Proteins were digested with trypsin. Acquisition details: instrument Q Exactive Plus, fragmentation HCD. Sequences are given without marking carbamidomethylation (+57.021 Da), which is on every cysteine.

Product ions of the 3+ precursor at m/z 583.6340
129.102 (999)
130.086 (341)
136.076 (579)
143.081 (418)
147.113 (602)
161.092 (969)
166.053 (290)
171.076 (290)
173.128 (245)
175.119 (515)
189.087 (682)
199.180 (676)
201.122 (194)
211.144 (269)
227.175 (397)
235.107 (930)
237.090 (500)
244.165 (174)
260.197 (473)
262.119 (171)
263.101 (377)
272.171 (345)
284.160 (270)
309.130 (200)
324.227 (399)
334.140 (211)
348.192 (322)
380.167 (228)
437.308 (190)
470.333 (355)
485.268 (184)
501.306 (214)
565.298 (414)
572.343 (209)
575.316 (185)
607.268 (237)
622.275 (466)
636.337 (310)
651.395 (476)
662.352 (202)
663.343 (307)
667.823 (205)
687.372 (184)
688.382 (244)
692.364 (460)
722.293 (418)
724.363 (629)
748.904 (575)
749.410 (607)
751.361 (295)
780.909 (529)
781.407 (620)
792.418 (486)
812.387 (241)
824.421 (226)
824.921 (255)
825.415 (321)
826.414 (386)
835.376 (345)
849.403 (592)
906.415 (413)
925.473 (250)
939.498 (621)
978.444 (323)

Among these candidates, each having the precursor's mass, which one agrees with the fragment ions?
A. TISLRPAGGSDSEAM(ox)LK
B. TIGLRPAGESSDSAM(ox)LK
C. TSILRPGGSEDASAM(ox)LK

The answer is C. Matched b and y ion counts: 5 for A, 4 for B and 10 for C.

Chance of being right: 0.99
Identified fragments:
y1 +K 147.113
y2 +L 260.197
y5 +SAM(ox) 565.298
y6 +A 636.337
y7 +D 751.361
y13^2+ 667.823
y14^2+ +L 724.363
y15^2+ +I 780.909
y16^2+ +S 824.421
b2 +TS 189.087
y1-H2O 129.102
y1-NH3 130.086
y5-CH4SO 501.306
y6-CH4SO 572.343
y14-CH4SO^2+ 692.364
y15-CH4SO^2+ 748.904
y16-CH4SO^2+ 792.418
b2-H2O 171.076
b3-H2O 284.160
a2 161.092
y15-CH4SO^2+ iso1 749.410
y15^2+ iso1 781.407
y16^2+ iso1 824.921
y16^2+ iso2 825.415